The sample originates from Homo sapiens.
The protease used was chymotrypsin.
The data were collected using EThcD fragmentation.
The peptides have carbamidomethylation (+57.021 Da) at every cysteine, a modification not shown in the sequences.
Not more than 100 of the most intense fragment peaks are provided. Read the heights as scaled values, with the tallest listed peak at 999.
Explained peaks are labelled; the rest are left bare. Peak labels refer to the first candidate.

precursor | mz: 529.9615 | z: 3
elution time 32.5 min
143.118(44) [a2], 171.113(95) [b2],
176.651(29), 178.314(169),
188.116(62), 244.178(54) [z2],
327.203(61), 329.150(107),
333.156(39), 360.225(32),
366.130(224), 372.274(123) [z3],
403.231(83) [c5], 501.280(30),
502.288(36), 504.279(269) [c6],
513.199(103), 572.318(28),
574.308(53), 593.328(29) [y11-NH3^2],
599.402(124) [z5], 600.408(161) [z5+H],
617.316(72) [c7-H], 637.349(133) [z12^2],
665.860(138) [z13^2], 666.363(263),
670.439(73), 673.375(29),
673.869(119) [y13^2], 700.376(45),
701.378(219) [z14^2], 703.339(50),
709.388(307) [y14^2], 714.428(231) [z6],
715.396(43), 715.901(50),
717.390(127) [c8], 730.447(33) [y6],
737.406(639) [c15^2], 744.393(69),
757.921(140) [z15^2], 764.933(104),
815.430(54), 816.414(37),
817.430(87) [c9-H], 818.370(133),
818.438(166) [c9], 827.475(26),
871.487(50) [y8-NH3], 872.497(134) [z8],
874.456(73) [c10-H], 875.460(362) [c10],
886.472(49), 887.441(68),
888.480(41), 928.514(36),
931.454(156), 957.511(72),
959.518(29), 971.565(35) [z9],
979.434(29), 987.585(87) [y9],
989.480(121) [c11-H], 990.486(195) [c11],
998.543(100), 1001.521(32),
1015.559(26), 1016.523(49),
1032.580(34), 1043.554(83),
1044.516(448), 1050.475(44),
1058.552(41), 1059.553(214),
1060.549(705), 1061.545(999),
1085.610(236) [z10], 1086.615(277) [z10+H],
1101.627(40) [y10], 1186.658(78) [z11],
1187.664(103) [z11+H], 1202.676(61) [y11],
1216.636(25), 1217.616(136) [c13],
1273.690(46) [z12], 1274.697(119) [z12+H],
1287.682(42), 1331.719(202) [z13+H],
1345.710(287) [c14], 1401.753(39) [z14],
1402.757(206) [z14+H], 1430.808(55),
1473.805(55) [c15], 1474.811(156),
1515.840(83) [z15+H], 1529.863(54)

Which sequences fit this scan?
GIAGSTNVTGDQVKKL (confident, 99%)

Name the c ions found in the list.
c5, c6, c8, c9, c10, c11, c13, c14 and c15.

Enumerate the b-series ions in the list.
b2.

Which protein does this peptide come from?
Fructose-1,6-bisphosphatase 1 (FBP1, P09467), residues 59 to 74.